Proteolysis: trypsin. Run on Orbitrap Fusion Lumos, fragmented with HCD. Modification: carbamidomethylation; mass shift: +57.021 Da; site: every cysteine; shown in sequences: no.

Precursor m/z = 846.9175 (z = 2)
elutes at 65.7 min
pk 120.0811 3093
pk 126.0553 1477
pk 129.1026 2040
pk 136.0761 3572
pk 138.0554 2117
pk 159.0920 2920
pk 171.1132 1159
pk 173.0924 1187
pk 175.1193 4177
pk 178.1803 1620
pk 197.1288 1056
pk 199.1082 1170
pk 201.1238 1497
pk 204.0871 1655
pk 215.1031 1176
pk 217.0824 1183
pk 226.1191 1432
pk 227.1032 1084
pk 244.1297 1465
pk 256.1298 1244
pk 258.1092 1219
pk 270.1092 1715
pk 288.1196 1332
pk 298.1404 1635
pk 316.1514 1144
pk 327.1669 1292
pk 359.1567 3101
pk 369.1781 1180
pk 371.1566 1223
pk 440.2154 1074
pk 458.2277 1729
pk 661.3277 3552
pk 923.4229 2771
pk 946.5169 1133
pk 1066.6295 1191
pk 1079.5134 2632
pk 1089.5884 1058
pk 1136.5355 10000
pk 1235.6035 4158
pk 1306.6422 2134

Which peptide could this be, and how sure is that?
1) VDTAAVGGVFDVSNADR: 0.99

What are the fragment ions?
175.1193 (y1) | 661.3277 (y6) | 923.4229 (y8) | 1079.5134 (y10) | 1136.5355 (y11) | 1235.6035 (y12) | 1306.6422 (y13) | 215.1031 (b2) | 316.1514 (b3) | 458.2277 (b5) | 298.1404 (b3-H2O) | 369.1781 (b4-H2O) | 440.2154 (b5-H2O) | 171.1132 (int AV) | 173.0924 (int TA) | 217.0824 (int DT) | 226.1191 (int TAA-H2O) | 244.1297 (int TAA) | 270.1092 (int DTA-H2O) | 288.1196 (int DTA) | 359.1567 (int DTAA) | 120.0811 (imm F)

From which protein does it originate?
Creatine kinase B-type (CKB, P05122, Gallus gallus), residues 325 to 341; number of other genes with the same peptide: 3.

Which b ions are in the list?
b2, b3 and b5.

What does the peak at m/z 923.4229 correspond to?
The signal at m/z 923.4229 corresponds to y8, namely the last 8 residues (FDVSNADR), charge 1+.